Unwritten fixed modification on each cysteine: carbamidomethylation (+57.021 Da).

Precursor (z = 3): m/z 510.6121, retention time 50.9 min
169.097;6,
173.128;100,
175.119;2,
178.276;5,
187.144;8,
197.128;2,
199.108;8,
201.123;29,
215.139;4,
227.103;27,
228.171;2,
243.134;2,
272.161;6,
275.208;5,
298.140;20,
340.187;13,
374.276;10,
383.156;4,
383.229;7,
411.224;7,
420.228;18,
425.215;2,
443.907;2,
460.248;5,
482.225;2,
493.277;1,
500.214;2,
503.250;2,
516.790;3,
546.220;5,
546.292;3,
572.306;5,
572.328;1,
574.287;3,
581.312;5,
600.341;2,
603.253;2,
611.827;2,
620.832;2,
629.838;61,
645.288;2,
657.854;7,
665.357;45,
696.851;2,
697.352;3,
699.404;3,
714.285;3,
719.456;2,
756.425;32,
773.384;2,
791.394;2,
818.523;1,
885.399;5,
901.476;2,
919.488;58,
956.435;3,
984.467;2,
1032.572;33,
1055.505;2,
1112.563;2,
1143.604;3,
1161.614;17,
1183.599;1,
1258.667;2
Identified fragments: y2 +KK 275.21; y3 +V 374.28; y6 +N[Ammonia-loss]LD 699.40; y7 +G 756.43; y8 +Y 919.49; y8^2 460.25; y9 +I 1032.57; y9^2 516.79; y10 +E 1161.61; y10^2 581.31; y11 +P 1258.67; y11^2 629.84; y11^3 420.23; y12^2 +A 665.36; y12^3 443.91; b2 +SI 201.12; b3 +A 272.16; y8-H2O 901.48; y10-H2O 1143.60; y10-H2O^2 572.31; y11-H2O^2 620.83; a2 173.13; AP internal 169.10; PE-CO internal 199.11; EI-CO internal 215.14; PE internal 227.10; VK internal 228.17; EI internal 243.13; APE internal 298.14; PEI internal 340.19; GN[Ammonia-loss]LD internal 383.16; IAPE internal 411.22; PEIY internal 503.25
Leading candidate: SIAPEIYGN[Ammonia-loss]LDVKK
ID confidence: 0.70

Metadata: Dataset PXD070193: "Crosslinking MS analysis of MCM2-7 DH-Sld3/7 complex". The sample comes from Saccharomyces cerevisiae. Sample conditions: run type: fraction series; material: purified MCM2-7 double hexamer-Sld3/Sld7 protein complex; treatment: BS3 crosslinking; dose: 5 mM BS3; extract: tryptic peptides, size exclusion enriched crosslinked peptides; fraction: SEC fraction 10. The digest was prepared with trypsin. MS/MS acquired on Orbitrap Fusion Lumos.